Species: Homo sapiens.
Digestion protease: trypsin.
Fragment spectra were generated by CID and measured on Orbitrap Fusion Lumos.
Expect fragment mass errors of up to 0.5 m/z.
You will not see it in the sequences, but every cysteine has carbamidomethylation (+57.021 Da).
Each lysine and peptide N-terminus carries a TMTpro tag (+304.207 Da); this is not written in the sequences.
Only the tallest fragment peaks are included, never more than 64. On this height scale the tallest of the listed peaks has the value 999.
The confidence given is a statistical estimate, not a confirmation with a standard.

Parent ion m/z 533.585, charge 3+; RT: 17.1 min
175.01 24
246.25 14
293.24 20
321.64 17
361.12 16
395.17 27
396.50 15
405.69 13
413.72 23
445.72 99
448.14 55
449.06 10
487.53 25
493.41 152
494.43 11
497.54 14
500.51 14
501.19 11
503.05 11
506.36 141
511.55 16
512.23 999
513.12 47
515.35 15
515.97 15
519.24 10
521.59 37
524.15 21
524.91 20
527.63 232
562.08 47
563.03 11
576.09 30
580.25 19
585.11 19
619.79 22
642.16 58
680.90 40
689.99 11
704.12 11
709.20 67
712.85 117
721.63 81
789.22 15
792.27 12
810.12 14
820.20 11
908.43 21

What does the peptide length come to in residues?
It has 12 residues.

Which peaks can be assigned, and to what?
175.01 = y1, 293.24 = y5^2, 395.17 = y7^2, 445.72 = y8^2, 448.14 = y4, 449.06 = y4 M+1, 493.41 = b2, 494.43 = b2 M+1, 527.63 = prec-H2O^3, 576.09 = b8^2, 619.79 = b9^2, 642.16 = y6, 709.20 = b4, 712.85 = b11^2, 789.22 = y7

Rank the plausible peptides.
STSETM[Oxidation]GHSADR (secure)

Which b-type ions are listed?
b2, b4, b8, b9 and b11.

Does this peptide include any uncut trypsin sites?
It has none.

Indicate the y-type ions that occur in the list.
y1, y4, y5, y6, y7 and y8.

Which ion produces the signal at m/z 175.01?
m/z 175.01, ion y1, the last residue (R), charge 1+.